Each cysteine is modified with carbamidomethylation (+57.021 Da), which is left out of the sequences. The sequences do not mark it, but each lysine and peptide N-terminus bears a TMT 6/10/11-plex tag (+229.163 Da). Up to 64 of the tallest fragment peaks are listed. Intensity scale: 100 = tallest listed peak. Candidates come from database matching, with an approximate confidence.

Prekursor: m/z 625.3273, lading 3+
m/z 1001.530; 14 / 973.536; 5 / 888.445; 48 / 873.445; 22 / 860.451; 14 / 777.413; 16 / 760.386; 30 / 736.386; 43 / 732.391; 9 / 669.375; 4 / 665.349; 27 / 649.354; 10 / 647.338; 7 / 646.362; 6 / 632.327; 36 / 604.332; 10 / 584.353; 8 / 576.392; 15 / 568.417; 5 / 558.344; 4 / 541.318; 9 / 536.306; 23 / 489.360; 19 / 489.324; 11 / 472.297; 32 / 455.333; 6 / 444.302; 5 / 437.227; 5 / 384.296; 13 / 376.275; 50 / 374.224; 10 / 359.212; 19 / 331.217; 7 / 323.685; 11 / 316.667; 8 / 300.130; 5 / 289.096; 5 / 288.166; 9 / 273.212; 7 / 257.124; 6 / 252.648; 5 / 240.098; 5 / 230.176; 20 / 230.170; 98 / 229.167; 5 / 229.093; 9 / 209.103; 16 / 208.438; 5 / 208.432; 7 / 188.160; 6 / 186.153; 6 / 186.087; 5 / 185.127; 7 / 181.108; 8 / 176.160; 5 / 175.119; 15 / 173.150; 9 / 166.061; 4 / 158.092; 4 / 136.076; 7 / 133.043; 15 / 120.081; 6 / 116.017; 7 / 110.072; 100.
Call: ELCQQIHAECK
Certainty: very high
Other candidates: -
Calculated mass: 1872.9592 Da; Matched intensity: 68%; Bonds covered: 10 of 10; Protein match: ATP-dependent RNA helicase DDX42 (DDX42, Q86XP3); Residues: 337-347; Neutral mass: 1872.960 Da; Residues whose order the peaks leave open: none
Marked peaks: imm. H at 110.072, imm. C(cam) at 133.043, internal-HA-CO at 181.108, internal-HA at 209.103, tag ion at 230.170, internal-QQ at 257.124, internal-CQ at 289.096, a1 at 331.217, b1 at 359.212, y1 at 376.275, y5++ at 437.227, a2 at 444.302, b2 at 472.297, y2 at 536.306, a3 at 604.332, b3 at 632.327, y3-H2O at 647.338, y3 at 665.349, a4 at 732.391, y4 at 736.386, b4 at 760.386, a5 at 860.451, y5 at 873.445, b5 at 888.445, a6 at 973.536, b6 at 1001.530

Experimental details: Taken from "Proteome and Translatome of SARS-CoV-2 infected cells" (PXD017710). Taxonomy: Homo sapiens. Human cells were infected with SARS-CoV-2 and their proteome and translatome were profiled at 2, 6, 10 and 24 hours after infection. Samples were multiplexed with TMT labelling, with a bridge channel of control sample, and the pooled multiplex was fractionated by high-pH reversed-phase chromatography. Protease for the digest: trypsin. The fragmentation method was HCD, and the measurements were made on Q Exactive HF.